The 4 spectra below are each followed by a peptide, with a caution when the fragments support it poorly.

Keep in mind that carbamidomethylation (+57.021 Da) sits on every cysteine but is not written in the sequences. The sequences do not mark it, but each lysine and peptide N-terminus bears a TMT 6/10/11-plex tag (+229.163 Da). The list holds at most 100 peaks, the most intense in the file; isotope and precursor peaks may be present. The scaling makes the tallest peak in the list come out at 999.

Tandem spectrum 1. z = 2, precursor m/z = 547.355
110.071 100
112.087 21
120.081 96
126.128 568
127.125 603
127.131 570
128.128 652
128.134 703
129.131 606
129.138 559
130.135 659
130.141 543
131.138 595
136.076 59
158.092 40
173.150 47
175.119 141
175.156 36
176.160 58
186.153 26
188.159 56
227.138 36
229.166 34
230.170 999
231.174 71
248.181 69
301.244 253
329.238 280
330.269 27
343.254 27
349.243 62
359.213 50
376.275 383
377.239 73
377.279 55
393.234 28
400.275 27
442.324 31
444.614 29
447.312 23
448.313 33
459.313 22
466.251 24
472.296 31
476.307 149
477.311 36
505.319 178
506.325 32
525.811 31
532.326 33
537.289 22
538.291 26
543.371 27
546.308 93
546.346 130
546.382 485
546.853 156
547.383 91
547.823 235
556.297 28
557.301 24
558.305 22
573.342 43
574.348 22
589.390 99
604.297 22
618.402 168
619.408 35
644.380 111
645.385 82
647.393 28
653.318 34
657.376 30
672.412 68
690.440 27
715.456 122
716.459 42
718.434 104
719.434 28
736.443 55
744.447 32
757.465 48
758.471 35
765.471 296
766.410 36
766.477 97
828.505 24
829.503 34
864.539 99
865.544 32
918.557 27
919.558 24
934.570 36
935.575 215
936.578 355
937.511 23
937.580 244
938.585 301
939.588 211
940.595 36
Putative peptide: none found

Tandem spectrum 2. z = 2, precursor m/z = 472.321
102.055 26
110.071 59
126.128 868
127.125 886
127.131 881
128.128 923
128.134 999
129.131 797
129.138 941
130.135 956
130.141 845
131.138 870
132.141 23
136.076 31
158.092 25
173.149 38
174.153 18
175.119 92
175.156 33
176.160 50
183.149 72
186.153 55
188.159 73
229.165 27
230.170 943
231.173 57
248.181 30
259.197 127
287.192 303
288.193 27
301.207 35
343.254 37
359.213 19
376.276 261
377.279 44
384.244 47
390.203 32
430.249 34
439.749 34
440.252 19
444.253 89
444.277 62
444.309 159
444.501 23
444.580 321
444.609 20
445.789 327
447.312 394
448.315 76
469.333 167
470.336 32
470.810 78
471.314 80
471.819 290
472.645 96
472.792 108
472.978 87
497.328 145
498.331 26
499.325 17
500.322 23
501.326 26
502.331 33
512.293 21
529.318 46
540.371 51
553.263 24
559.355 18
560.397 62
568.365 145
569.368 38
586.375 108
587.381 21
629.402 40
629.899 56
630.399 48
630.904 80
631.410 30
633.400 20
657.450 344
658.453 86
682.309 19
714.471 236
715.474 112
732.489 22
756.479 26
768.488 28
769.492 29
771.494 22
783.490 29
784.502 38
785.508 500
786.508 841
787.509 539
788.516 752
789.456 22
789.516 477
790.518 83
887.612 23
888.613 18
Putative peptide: no reliable match

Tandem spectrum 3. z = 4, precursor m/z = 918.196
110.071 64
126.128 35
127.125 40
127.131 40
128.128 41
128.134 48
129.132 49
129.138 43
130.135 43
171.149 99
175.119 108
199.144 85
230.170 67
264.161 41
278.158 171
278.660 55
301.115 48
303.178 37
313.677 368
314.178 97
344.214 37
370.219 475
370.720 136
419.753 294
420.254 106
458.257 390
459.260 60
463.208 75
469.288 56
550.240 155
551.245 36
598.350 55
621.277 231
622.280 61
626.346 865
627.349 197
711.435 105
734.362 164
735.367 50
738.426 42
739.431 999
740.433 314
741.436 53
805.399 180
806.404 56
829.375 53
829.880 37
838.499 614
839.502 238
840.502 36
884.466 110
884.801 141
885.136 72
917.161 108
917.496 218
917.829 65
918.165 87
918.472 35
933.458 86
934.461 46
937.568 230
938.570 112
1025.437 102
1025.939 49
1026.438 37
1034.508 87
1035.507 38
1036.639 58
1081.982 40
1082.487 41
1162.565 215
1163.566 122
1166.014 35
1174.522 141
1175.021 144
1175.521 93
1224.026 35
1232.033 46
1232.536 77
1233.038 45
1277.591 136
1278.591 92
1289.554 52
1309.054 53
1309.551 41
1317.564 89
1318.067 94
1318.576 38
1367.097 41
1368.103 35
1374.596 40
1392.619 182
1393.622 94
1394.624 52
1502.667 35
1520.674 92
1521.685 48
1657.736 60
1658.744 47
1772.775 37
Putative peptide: unidentified

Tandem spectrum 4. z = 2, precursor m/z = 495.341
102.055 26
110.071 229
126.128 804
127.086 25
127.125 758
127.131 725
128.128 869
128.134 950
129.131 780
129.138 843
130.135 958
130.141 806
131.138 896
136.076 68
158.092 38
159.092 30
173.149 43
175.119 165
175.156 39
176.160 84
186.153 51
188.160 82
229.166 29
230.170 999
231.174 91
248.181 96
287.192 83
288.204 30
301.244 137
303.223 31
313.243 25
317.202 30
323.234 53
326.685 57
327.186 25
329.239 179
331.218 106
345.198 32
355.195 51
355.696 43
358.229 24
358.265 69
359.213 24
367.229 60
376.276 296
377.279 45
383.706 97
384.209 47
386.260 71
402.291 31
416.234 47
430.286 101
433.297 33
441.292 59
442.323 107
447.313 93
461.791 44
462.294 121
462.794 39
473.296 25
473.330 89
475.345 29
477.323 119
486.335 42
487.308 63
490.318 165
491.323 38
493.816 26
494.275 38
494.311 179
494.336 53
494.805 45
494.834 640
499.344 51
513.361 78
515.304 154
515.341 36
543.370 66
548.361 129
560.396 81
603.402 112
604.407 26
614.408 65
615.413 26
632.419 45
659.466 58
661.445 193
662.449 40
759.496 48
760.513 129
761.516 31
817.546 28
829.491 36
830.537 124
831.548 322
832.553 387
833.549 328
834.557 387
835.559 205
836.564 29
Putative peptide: unknown

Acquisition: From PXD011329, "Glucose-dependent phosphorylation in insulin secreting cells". The material is from Rattus norvegicus. The study asks how glucose stimulation changes protein phosphorylation and kinase activity over time in insulin-secreting rat beta-cells. INS-1E cells were exposed to high glucose (16.7 mM) or kept at low glucose (2.5 mM) for 5, 30 and 60 min. Samples were TMT10plex-multiplexed, so each run holds several conditions, and both phospho-enriched and non-enriched fractions were analysed. The proteins had been digested by trypsin. Tandem mass spectra were obtained on LTQ Orbitrap Elite.